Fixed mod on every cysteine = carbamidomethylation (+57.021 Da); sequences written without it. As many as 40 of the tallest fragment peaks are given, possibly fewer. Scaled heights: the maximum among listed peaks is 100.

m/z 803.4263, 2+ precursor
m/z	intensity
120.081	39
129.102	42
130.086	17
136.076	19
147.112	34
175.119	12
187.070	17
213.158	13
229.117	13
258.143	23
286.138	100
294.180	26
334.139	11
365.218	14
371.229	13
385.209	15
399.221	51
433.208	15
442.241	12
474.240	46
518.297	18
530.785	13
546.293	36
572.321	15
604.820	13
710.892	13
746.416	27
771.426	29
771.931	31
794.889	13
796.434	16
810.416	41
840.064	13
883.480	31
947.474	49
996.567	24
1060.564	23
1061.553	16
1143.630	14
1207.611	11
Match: ADVLFIHGLM(ox)GAAFK
Confidence: 99%
Also possible: none close
Chemical formula: C75H116N18O19S
Calculated mass: 1604.8385 Da
Precursor error: -0.3 ppm
Explained intensity: 85%
Bonds covered: 9 of 14
Protein: Protein SERAC1 (SERAC1, Q96JX3)
Protein positions: 394-408
Observed mass: 1604.838 Da
Assigned peaks: 120.081 Imm-F, 129.102 y1-H2O, 130.086 y1-NH3, 147.112 y1, 187.070 b2, 213.158 internal-VL, 258.143 a3, 286.138 b3, 294.180 y2, 365.218 y3, 371.229 a4, 399.221 b4, 442.241 y9-CH4SO++, 474.240 y9++, 518.297 a5, 530.785 y10++, 546.293 b5, 746.416 y8-CH4SO, 771.426 p-CH4SO++, 771.931 p-CH4SO++ isotope, 796.434 b7, 810.416 y8, 883.480 y9-CH4SO, 947.474 y9, 996.567 y10-CH4SO, 1060.564 y10, 1061.553 y10 isotope, 1143.630 y11-CH4SO, 1207.611 y11

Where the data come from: The sample was prepared from Homo sapiens. Recorded on Q Exactive.